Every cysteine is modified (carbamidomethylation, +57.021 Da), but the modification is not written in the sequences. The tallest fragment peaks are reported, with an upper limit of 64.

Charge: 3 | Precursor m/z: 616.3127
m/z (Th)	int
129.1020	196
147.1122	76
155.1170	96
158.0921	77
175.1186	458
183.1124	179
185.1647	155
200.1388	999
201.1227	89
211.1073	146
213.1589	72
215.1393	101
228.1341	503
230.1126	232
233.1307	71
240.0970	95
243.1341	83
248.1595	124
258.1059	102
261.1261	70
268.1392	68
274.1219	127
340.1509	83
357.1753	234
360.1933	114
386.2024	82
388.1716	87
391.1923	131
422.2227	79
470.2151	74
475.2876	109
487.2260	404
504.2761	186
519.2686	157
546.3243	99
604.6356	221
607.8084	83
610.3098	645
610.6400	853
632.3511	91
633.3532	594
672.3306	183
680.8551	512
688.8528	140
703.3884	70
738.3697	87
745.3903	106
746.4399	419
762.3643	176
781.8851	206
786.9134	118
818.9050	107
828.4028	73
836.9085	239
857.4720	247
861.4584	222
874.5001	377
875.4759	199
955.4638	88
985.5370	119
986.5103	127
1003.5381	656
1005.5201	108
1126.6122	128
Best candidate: QRSDLSRELEEISER 0.99
Formula: C74H127N25O30
Theoretical neutral mass: 1845.9181 Da
Bond coverage: 9 of 14
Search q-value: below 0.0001
Order taken from the database: Q1-R2, L5-R7, E8-L9, S13-E14
Fragment annotation: 158.09 = y1-NH3, 175.12 = y1, 268.14 = b2-NH3, 391.19 = y3, 422.22 = b7 2+, 487.23 = b4, 504.28 = y4, 607.81 = b10 2+, 610.31 = p-H2O 3+, 610.64 = p-NH3 3+, 672.33 = b11 2+, 680.86 = y11 2+, 738.37 = y12 2+, 762.36 = y6, 781.89 = y13 2+, 828.40 = b14-NH3 2+, 836.91 = b14 2+, 955.46 = b8-NH3

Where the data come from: Sample organism: Mus musculus. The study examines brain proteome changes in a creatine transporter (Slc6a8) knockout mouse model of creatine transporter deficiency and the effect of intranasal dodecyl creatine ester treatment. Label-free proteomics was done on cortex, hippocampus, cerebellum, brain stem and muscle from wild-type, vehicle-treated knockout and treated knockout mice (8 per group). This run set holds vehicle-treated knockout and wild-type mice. Proteins were proteolysed with trypsin. Acquisition: HCD on Q Exactive HF.